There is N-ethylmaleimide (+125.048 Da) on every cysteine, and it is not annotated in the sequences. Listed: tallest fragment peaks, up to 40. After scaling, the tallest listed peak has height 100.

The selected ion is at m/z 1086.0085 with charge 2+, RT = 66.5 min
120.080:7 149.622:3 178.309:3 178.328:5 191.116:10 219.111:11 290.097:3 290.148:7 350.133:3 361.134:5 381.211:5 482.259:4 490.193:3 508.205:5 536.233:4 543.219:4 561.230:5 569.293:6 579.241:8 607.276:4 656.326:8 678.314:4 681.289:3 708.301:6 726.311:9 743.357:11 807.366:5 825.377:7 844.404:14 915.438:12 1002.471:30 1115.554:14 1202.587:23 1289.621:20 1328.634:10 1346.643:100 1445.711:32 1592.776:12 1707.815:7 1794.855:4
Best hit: AFASSDFVGSSLSATSSSTSFK 99%
Molecular formula: C94H143N23O36
Precursor error: -1.9 ppm
Backbone bonds with an ion: 18 of 21
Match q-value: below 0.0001
Measured neutral mass: 2170.002 Da
Termini: one end was not made by the enzyme
Stretches of unproven order: A1-F2, S20-K22
Peak labels:
  120.080 immonium F
  191.116 a2+
  219.111 b2+
  290.097 SSD internal
  290.148 b3+
  350.133 SDF internal
  361.134 ASSD internal
  381.211 y3+
  482.259 y4+
  561.230 b6-H2O+
  569.293 y5+
  579.241 b6+
  656.326 y6+
  708.301 b7-H2O+
  726.311 b7+
  743.357 y7+
  807.366 b8-H2O+
  825.377 b8+
  844.404 y8+
  915.438 y9+
  1002.471 y10+
  1115.554 y11+
  1202.587 y12+
  1289.621 y13+
  1328.634 y14-H2O+
  1346.643 y14+
  1445.711 y15+
  1592.776 y16+
  1707.815 y17+
  1794.855 y18+

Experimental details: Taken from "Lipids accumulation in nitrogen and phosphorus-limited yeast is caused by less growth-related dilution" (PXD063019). The study's record names Yarrowia lipolytica and Rhodotorula toruloides. Cryomilled cells lysed in SDS, reduced, NEM-alkylated, methanol-chloroform precipitated, UPS2 spiked, LysC/trypsin digested, medium-pH reverse-phase fractionated into 24 fractions; label-free DDA on nLC-1200 with Orbitrap Fusion Lumos, 90-min gradient. Conditions of this sample: strain: IFO0880; material: cells; method: label-free data-dependent acquisition, Orbitrap Fusion Lumos. Protease for the digest: trypsin. Frag. method: HCD.